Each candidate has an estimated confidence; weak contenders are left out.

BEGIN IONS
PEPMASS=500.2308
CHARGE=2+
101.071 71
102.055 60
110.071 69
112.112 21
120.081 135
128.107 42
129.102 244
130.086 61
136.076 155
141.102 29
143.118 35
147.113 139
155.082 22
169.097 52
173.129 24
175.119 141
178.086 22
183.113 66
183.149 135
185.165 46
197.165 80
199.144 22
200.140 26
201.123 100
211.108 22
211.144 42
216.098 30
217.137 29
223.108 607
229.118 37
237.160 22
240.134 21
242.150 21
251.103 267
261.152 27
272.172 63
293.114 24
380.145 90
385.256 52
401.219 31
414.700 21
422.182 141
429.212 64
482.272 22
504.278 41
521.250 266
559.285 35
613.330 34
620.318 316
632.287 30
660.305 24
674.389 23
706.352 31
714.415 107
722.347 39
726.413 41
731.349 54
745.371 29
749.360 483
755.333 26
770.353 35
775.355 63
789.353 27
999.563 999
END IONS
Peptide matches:
1. SYEVVSC(+57.02)R	0.99
PTMs: carbamidomethylation on C7 | Matched intensity: 45% | Observed mass: 998.447 Da | Residues whose order the peaks leave open: S1-Y2, S6-C7
Peak identities: [(175.12, "y1 +R"), (422.18, "y3 +SC(+57.02)"), (521.25, "y4 +V"), (620.32, "y5 +V"), (749.36, "y6 +E"), (251.10, "b2 +SY"), (380.15, "b3 +E"), (731.35, "y6-H2O"), (223.11, "a2"), (199.14, "int(VV)"), (201.12, "int(EV-CO)"), (211.11, "int(EV-H2O)"), (229.12, "int(EV)"), (293.11, "int(YE)"), (102.06, "Imm-E"), (136.08, "Imm-Y")]

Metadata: The sample derives from Nicotiana benthamiana. Sample conditions: material: leaf nuclear fractions and isolated Cajal bodies; extract: fluorescence-activated sorted nuclei and particles, crosslink reversed; method: label-free, Orbitrap Exploris 480, top20 HCD; pooled peak list. The peptides result from digestion with trypsin. The software merged each recognised isotope cluster into one peak at charge 1.